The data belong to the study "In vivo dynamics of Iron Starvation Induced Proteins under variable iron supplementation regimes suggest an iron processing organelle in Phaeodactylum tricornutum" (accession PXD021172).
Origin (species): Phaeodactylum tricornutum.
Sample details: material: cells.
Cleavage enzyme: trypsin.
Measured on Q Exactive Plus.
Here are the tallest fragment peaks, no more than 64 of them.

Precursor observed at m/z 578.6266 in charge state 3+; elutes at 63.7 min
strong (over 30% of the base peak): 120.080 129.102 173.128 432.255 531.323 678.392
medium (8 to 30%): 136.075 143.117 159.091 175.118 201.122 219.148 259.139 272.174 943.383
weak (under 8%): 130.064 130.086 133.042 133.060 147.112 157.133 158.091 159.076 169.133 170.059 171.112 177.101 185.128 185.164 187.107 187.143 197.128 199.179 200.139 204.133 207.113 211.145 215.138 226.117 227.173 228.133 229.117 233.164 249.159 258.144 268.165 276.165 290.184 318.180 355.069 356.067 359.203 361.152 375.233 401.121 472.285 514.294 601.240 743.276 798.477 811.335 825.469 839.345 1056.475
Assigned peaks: 175.118 -> y1, 276.165 -> y2, 375.233 -> y3, 432.255 -> y4, 531.323 -> y5, 678.392 -> y6, 201.122 -> b2, 361.152 -> b3, 601.240 -> b5, 943.383 -> b8, 1056.475 -> b9, 158.091 -> y1-NH3, 259.139 -> y2-NH3, 514.294 -> y5-NH3, 811.335 -> b7-H2O, 173.128 -> a2, 200.139 -> NL-CO internal, 228.133 -> NL internal, 229.117 -> ID internal, 258.144 -> GVT internal, 401.121 -> C(+57.02)SH(+15.99) internal, 120.080 -> Imm-F, 133.042 -> Imm-C(cam)
Assignment: TVC(+57.02)SH(+15.99)IDNLFVGVTR
Confidence: likely
Alternatives: nothing close